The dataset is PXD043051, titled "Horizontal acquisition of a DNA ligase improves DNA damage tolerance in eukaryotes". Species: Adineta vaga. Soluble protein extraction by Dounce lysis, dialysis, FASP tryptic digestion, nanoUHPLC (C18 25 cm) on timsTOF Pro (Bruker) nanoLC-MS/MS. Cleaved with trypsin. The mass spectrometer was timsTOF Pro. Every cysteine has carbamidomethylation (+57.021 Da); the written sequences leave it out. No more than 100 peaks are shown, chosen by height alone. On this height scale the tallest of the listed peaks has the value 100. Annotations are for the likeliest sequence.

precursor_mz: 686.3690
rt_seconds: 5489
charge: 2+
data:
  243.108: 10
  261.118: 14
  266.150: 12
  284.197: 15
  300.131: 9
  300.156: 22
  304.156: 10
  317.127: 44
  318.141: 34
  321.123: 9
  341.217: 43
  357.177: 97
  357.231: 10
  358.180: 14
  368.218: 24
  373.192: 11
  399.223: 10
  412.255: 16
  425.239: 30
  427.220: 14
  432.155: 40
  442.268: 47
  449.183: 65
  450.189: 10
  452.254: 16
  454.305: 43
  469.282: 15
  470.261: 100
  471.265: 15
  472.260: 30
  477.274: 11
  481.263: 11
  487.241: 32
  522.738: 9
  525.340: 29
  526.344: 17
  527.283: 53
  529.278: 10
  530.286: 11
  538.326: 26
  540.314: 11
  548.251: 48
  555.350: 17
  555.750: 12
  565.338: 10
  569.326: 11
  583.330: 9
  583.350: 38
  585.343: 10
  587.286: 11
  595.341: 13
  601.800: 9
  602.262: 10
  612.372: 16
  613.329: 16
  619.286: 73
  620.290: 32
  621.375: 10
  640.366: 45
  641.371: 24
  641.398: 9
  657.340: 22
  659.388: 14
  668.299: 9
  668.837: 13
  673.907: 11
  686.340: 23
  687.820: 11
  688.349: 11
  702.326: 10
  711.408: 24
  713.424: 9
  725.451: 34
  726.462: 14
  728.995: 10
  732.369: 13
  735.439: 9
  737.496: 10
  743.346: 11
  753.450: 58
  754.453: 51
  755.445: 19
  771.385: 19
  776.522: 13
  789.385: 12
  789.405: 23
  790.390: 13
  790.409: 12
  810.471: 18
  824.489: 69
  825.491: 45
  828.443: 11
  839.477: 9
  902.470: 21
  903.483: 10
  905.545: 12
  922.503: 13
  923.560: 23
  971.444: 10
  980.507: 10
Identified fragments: 261.12 is y2 | 318.14 is y3 | 449.18 is y4 | 548.25 is y5 | 619.29 is y6 | 732.37 is y7 | 789.39 is y8 | 902.47 is y9 | 300.16 is b3 | 357.18 is b4 | 470.26 is b5 | 583.35 is b6 | 640.37 is b7 | 753.45 is b8 | 824.49 is b9 | 923.56 is b10 | 243.11 is y2-H2O | 300.13 is y3-H2O | 432.16 is y4-NH3 | 602.26 is y6-NH3 | 452.25 is b5-H2O | 565.34 is b6-H2O | 735.44 is b8-H2O | 905.55 is b10-H2O | 442.27 is a5 | 555.35 is a6 | 612.37 is a7 | 725.45 is a8 | 284.20 is internal IGL | 317.13 is internal MGQ | 341.22 is internal GLIG | 399.22 is internal DIGL | 358.18 is b4 iso1 | 450.19 is y4 iso1 | 471.27 is b5 iso1 | 620.29 is y6 iso1 | 641.37 is b7 iso1 | 754.45 is b8 iso1 | 825.49 is b9 iso1
Assignment: ADIGLIGLAVMGQN
Posterior probability: 99%
Chemical formula: C59H102N16O19S | Theoretical neutral mass: 1370.7228 Da | Mass error: +0.5 ppm | Backbone bonds with an ion: 10 of 13 | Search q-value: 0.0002 | Precursor neutral mass: 1370.723 Da | Peptide ends: one end was not made by the enzyme